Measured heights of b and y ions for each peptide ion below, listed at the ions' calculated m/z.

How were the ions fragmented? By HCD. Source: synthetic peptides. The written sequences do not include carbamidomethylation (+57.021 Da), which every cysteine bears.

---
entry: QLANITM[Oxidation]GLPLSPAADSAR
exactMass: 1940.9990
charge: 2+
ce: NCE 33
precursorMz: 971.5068
mz_values: [175.119,242.150,313.187,333.188,427.230,448.215,540.314,687.342,774.374,788.397,815.417,984.511,1097.595,1154.616,1168.639,1301.652,1402.699,1515.784,1629.827]
intensity_values: [9,9,9,10,8,3,5,17,12,2,4,100,7,24,3,6,17,3,2]
ann: ["y1","b2","b3","y3","b4","y4","b5","y7","y8","b7","y16 2+","y10","y11","y12","b11","y13","y14","y15","y16"]

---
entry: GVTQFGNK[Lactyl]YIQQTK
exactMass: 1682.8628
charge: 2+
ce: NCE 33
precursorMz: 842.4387
mz_values: [147.113,157.097,248.160,258.145,376.219,386.203,504.278,533.272,617.362,704.336,780.425,904.452,980.541,1067.516,1094.584,1151.605,1298.674,1426.733]
intensity_values: [23,51,35,24,31,7,65,11,56,9,72,12,26,5,25,100,83,7]
ann: ["y1","b2","y2","b3","y3","b4","y4","b5","y5","b7","y6","b8","y7","b9","y8","y9","y10","y11"]

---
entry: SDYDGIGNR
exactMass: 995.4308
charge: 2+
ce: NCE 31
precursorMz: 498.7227
mz_values: [175.119,203.066,289.162,316.162,346.183,366.130,397.693,455.207,459.267,516.289,538.178,631.316,794.379,909.406]
intensity_values: [40,40,2,2,62,4,2,11,14,100,2,75,41,7]
ann: ["y1","b2","y2","y6 2+","y3","b3","y7 2+","y8 2+","y4","y5","b5","y6","y7","y8"]

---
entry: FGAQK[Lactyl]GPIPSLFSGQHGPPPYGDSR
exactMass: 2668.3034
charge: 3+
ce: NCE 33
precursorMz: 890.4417
mz_values: [175.119,205.097,262.151,276.134,404.193,434.199,541.754,604.309,661.330,677.810,694.315,751.345,791.368,807.887,851.403,871.467,888.421,899.929,945.442,956.471,1004.997,1033.508,1082.501,1133.566,1267.581,1354.613,1501.682,1701.798,1798.851]
intensity_values: [8,16,41,12,17,4,4,10,5,4,6,11,8,4,6,4,32,100,42,4,17,39,16,11,5,13,7,5,12]
ann: ["y1","b2","y2","b3","b4","y4","y10 2+","b5","b6","y13 2+","y6","y14 2+","y7","y15 2+","y16 2+","b8","y8","y17 2+","y9","y18 2+","y19 2+","y20 2+","y10","y21 2+","y12","y13","y14","y16","y17"]

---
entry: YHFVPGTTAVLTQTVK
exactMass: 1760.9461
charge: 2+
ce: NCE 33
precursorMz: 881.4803
mz_values: [147.113,246.181,301.130,347.229,448.198,475.287,547.266,576.335,608.351,689.419,788.488,859.525,960.572,974.473,1061.620,1073.542,1118.642,1186.625,1215.694,1314.763,1461.831]
intensity_values: [4,2,83,3,100,3,15,9,2,9,4,2,3,1,1,2,3,1,66,9,14]
ann: ["y1","y2","b2","y3","b3","y4","b4","y5","y12 2+","y6","y7","y8","y9","b9","y10","b10","y11","b11","y12","y13","y14"]

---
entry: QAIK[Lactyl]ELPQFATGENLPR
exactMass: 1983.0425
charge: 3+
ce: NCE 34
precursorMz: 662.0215
mz_values: [175.119,200.103,272.172,313.187,378.219,513.303,642.346,685.363,755.430,786.410,857.448,1004.516]
intensity_values: [100,40,28,38,10,54,16,25,99,46,20,22]
ann: ["y1","b2","y2","b3","b6 2+","b4","b5","y6","b6","y7","y8","y9"]